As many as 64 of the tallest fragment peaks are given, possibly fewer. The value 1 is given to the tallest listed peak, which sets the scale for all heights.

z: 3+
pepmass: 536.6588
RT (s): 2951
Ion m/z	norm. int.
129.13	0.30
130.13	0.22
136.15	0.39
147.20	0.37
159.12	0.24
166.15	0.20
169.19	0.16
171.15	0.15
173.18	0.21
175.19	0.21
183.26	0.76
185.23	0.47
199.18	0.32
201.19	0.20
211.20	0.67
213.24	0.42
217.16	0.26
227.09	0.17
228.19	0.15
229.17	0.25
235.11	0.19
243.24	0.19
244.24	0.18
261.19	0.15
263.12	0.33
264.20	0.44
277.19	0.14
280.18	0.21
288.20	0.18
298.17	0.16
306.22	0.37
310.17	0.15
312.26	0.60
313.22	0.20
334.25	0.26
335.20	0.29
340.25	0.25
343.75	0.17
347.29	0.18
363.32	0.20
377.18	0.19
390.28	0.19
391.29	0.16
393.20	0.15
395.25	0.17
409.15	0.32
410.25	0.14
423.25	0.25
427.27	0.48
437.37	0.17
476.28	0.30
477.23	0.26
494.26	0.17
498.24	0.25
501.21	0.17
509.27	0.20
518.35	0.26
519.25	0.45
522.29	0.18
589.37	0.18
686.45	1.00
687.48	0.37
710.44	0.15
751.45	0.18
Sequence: IVIPLSEAVPIESLK [0.99]
Chemical formula: C75H130N16O22
Error: +0.0 ppm
Matched intensity: 24%
Bonds covered: 8 of 14
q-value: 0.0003
Protein match: Extended synaptotagmin-1 isoform X1 (LOC413001, A0A7M7GXP4)
Species: Apis mellifera
Order not shown by the fragments: I1-V2, I3-P4, L5-A8, S13-L14
Interpreted peaks: 129.13 [y1-H2O], 147.20 [y1], 185.23 [a2], 213.24 [b2], 243.24 [y2-NH3], 347.29 [y3], 393.20 [y7^2+], 423.25 [b4], 476.28 [y4], 589.37 [y5], 686.45 [y6], 687.48 [y6 iso1]

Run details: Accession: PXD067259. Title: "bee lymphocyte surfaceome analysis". The sample was prepared from Apis mellifera. The study maps the cell surface proteome (surfaceome) of honey bee hemocytes to catalogue proteins that mediate immune cell interactions. Hemocytes were shaved with trypsin to release surface peptides, which were analysed by shotgun proteomics alongside transcriptomics. The sample: material: hemocytes; extract: cell-surface tryptic shaving peptides. Proteins were proteolysed with trypsin. The instrument was Orbitrap Exploris 240, and the fragmentation method was HCD. Fragment tolerance: 0.5 m/z.